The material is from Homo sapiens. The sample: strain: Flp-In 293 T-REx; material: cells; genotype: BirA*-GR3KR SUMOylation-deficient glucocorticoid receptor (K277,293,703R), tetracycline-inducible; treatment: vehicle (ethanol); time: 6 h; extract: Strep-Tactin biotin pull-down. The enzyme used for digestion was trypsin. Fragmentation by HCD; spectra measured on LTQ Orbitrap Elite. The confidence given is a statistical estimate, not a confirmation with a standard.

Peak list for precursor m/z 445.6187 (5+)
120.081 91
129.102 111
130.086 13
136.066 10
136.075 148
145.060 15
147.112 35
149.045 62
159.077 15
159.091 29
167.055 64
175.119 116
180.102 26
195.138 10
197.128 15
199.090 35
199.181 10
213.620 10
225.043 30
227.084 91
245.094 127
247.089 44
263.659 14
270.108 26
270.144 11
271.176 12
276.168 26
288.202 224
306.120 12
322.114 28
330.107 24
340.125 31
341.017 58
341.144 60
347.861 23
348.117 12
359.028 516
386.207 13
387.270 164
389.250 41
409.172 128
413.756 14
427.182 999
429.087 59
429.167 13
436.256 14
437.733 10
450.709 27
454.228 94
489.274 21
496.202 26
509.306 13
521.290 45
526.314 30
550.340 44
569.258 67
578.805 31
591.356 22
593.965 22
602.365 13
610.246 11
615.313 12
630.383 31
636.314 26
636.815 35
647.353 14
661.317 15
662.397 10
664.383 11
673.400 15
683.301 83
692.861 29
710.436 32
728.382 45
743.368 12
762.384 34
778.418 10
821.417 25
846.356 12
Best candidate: SGVSDHWALDDHH(+57.02)ALHLTR (prob. 20%); or SGVSDHWALDDH(+57.02)HALHLTR (prob. 20%)
Same sequence; the site is what is uncertain.
Neutral mass: 2223.057 Da
Ion assignments (first sequence): 145.060 -> b2, 159.091 -> imm. W, 175.119 -> y1, 263.659 -> y4^2, 276.168 -> y2, 347.861 -> y8^3, 386.207 -> y9^3, 389.250 -> y3, 521.290 -> y8^2, 526.314 -> y4, 578.805 -> y9^2, 636.314 -> y10^2, 636.815 -> y10^2 iso1, 692.861 -> y11^2, 710.436 -> y6, 728.382 -> y12^2, 821.417 -> y13^2